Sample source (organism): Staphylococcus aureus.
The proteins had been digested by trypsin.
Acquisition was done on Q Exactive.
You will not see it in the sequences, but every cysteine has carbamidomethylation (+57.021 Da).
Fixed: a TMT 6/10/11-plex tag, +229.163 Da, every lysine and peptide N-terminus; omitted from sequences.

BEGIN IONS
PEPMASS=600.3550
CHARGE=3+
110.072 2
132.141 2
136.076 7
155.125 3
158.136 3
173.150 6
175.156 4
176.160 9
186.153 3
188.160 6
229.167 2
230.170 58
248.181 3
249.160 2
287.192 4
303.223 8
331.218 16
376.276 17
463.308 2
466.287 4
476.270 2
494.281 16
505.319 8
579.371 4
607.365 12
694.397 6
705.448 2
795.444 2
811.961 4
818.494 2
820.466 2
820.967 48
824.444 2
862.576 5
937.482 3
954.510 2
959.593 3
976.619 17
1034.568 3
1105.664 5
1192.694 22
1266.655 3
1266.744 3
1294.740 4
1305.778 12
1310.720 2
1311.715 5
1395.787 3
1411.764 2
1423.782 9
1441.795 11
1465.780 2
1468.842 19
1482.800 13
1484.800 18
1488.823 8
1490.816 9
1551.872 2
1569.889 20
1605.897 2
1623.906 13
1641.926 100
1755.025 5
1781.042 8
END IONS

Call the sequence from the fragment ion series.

In neutral form, the 3+ precursor at m/z 600.3550 has a mass of 1798.043 Da.

From the C-terminus, the y series, with water plus one proton (19.018) as its origin:
y1 376.276: +357.258 = K(+229.16)
y2 505.319: +129.043 = E
y3 862.576: +357.257 = K(+229.16)
y4 976.619: +114.043 = N
y5 1105.664: +129.045 = E
y6 1192.694: +87.030 = S
y7 1305.778: +113.084 = L/I
y8 1468.842: +163.064 = Y
The whole peptide (MH+) lies 330.21 above the last y ion, matching T with the terminal +229.16

b ions read from the N-terminal end; the starting point is a proton (1.007):
b1 331.218: +330.211 = T with the terminal +229.16
b2 494.281: +163.063 = Y
b3 607.365: +113.084 = L/I
b4 694.397: +87.032 = S
b6 937.482: +243.085 = a gap that fits D + Q, or E + N, or G + W (order open)
b7 1294.740: +357.258 = K(+229.16)
b8 1423.782: +129.042 = E
Step from the final b ion to the whole peptide (MH+ - H2O): 357.26 = K(+229.16)

The match is TYISENKEK (calculated mass 1798.044 Da). Telling L from I takes more than these masses.

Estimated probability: 99%
Peak identities: 376.276 y1; 505.319 y2; 862.576 y3; 976.619 y4; 1105.664 y5; 1192.694 y6; 1305.778 y7; 1468.842 y8; 331.218 b1; 494.281 b2; 607.365 b3; 694.397 b4; 937.482 b6; 1294.740 b7; 1423.782 b8; 959.593 y4-NH3; 476.270 b2-H2O; 303.223 a1; 466.287 a2; 579.371 a3; 1266.744 a7; 1395.787 a8; 136.076 imm. Y; 230.170 tag ion